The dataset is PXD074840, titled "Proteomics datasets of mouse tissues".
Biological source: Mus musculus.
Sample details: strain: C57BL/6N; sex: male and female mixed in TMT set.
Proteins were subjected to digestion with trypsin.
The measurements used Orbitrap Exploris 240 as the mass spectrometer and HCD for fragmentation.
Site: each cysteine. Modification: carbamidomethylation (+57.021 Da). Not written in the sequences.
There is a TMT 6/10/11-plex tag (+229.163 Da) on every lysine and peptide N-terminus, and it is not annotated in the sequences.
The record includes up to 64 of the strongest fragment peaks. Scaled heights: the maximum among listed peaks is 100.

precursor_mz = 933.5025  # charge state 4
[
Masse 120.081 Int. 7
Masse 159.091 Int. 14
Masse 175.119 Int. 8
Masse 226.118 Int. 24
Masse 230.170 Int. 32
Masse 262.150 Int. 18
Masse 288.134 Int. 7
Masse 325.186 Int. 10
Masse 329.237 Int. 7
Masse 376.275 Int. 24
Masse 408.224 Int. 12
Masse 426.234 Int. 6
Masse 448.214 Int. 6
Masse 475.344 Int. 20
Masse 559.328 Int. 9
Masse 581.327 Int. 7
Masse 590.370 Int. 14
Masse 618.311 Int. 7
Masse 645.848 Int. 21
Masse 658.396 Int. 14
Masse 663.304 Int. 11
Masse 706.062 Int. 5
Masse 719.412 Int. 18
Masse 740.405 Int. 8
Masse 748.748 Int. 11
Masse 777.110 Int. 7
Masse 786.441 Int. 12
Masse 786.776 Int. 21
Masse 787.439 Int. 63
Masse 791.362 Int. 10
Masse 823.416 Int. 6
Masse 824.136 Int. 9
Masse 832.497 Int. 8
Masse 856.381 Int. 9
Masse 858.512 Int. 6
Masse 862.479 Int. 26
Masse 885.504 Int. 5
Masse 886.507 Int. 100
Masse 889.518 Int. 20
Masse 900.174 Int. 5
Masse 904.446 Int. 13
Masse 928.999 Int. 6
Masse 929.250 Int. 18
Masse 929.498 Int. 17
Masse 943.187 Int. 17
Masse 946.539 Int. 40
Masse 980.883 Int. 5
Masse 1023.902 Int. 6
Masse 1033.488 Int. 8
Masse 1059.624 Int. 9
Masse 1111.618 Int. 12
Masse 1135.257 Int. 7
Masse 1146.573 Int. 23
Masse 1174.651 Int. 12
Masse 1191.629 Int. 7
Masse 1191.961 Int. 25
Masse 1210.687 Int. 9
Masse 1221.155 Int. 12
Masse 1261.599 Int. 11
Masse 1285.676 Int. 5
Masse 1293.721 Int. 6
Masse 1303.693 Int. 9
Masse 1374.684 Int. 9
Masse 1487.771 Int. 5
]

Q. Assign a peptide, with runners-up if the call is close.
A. VCEWKEPEELKQLLDLELQSQGESR [confident, 99%]

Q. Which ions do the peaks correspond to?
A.
230.170	whole tag
862.479	b15 3+
1146.573	y10
645.848	b6 2+
786.776	b13 3+ isotope
929.250	parent-NH3 4+
262.150	y2
943.187	b17 3+
929.498	parent-NH3 4+ isotope
159.091	imm(W)
904.446	y8
786.441	b13 3+
1221.155	y19 2+
1261.599	y11
663.304	y6
748.748	b12 3+
791.362	y7
824.136	b14 3+
1374.684	y12
175.119	y1
1033.488	y9
581.327	b5 2+
329.237	b1
618.311	b3
448.214	y4
823.416	b9 2+
928.999	parent-H2O 4+
1285.676	y20 2+
1487.771	y13
900.174	b16 3+
706.062	b11 3+
980.883	b18 3+
Probably co-isolated: ETVVEVPQVTWEDIGGLEDVK, charge 3, m/z 934.17; its peaks: y1 376.275, y2 475.344, b3 559.328, y3 590.370, b4 658.396, y4 719.412, b5 787.439, y5 832.497, b6 886.507, y6 889.518, y7 946.539, y8 1059.624, b8 1111.618, y9 1174.651, b9 1210.687, y10 1303.693